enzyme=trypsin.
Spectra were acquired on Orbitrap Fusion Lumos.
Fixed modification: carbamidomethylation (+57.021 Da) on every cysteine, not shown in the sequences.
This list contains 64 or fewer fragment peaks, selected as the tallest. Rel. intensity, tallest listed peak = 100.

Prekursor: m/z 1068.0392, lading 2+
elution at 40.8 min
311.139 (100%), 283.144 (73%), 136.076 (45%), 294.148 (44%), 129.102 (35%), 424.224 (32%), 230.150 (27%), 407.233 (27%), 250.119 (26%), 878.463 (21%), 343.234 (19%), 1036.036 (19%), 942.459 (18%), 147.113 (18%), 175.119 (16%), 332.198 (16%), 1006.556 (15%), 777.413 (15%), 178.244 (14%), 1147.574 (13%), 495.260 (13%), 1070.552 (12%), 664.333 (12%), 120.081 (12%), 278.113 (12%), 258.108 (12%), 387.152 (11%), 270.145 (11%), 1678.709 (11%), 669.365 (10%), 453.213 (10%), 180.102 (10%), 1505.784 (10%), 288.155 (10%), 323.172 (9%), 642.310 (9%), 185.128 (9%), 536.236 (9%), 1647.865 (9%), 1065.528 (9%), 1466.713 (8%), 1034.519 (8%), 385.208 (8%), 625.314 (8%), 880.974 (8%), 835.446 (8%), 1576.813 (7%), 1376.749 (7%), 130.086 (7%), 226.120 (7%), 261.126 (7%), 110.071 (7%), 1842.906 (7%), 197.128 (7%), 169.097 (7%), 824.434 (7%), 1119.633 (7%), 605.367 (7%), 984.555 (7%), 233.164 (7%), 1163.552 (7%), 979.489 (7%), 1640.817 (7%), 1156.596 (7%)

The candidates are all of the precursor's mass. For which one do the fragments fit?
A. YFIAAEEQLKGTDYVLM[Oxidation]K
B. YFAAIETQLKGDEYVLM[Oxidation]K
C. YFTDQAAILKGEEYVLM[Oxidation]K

A

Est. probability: 0.99
Ions assigned:
immonium F 120.081
y1-H2O 129.102
y1-NH3 130.086
immonium Y 136.076
y1 147.113
IA internal 185.128
y2-CH4SO 230.150
EQ internal 258.108
LM[Oxidation] internal 261.126
a2 283.144
y2 294.148
b2 311.139
FIA internal 332.198
y3-CH4SO 343.234
IAAE internal 385.208
EEQ internal 387.152
y3 407.233
b3 424.224
b4 495.260
y5-CH4SO 605.367
y5 669.365
y8-CH4SO 878.463
y8 942.459
y9-CH4SO 1006.556
precursor-CH4SO^2 1036.036
b9 1065.528
y9 1070.552
y10-CH4SO 1119.633
y12-CH4SO 1376.749
b13 1466.713
y13-CH4SO 1505.784
y14-CH4SO 1576.813
y14 1640.817
y15-CH4SO 1647.865